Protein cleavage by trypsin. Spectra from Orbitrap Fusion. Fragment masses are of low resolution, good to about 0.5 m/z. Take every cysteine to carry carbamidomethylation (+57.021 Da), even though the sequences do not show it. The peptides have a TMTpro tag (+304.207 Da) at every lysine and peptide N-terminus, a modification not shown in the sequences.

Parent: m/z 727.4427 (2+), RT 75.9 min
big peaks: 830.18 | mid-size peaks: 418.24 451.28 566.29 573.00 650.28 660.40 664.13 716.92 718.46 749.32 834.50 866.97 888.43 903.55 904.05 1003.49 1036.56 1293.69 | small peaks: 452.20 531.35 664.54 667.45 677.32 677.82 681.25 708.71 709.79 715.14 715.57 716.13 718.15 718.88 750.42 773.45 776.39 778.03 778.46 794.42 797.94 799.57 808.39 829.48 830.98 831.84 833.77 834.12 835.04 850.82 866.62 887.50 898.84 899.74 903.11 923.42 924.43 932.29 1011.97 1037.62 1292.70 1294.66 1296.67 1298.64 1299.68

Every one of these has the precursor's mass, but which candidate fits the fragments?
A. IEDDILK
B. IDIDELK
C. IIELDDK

IIELDDK, labeled C. The counts of b and y ions that match are 5 for A, 5 for B and 12 for C.

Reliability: 0.99
Explained peaks: 418.24 = b1, 451.28 = y1, 452.20 = y1 13C, 531.35 = b2, 566.29 = y2, 660.40 = b3, 681.25 = y3, 718.46 = p-18^2+, 773.45 = b4, 776.39 = y4-18, 794.42 = y4, 888.43 = b5, 923.42 = y5, 924.43 = y5 13C, 1003.49 = b6, 1036.56 = y6, 1037.62 = y6 13C